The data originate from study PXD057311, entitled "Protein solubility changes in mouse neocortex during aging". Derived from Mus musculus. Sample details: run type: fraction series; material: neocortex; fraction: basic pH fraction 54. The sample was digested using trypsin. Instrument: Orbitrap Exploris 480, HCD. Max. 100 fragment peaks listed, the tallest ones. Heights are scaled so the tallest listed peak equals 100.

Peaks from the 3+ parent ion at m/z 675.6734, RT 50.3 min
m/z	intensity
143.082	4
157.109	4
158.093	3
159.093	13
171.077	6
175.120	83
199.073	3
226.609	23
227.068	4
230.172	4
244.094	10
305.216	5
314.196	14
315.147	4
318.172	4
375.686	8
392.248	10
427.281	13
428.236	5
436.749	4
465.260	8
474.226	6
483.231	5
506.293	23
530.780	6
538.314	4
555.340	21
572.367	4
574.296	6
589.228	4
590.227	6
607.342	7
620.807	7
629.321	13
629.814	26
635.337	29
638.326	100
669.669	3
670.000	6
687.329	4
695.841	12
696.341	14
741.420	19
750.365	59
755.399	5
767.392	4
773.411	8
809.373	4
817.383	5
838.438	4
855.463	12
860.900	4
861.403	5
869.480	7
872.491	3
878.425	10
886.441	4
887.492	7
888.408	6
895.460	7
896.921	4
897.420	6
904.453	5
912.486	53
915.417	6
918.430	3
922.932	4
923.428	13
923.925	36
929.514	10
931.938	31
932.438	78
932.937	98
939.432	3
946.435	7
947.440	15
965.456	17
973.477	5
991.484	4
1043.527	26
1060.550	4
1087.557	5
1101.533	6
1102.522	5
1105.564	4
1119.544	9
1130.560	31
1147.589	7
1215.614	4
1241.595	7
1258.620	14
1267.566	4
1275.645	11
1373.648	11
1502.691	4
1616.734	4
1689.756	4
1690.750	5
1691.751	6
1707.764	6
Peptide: [TMTpro]-SNEDQSMGNWQIRR
Confidence: confident
Next best: nothing close
Elemental formula: C77[13C]7H134N26[15N]2O28S; Cleavages seen: 11 of 13; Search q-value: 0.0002; Protein match: Prelamin-A/C (Lmna, P48678); Species: Mus musculus; Precursor neutral mass: 2023.998 Da
Ion assignments:
y1	175.120
y4	572.367
y6	872.491
y6^2	436.749
y7	929.514
y7^2	465.260
y8	1060.550
y8^2	530.780
y9	1147.589
y9^2	574.296
y10	1275.645
y10^2	638.326
y11^2	695.841
y13^2	817.383
b1	392.248
b2	506.293
b3	635.337
b4	750.365
b5	878.425
b6	965.456
b9	1267.566
y1-H2O	157.109
y1-NH3	158.093
y2-NH3	314.196
y3-NH3	427.281
y4-NH3	555.340
y5-NH3	741.420
y6-NH3	855.463
y6-NH3^2	428.236
y7-NH3	912.486
y8-NH3	1043.527
y9-NH3	1130.560
y10-NH3	1258.620
y10-H2O^2	629.321
y10-NH3^2	629.814
y11-NH3	1373.648
y11-NH3^2	687.329
y12-NH3	1502.691
y13-NH3	1616.734
b5-NH3	861.403
b6-H2O	947.440
a3	607.342
parent-H2O^3	669.669
parent-NH3^3	670.000
internal NE	244.094
internal WQ	315.147
Imm-W	159.093
whole tag	305.216
y11^2+i	696.341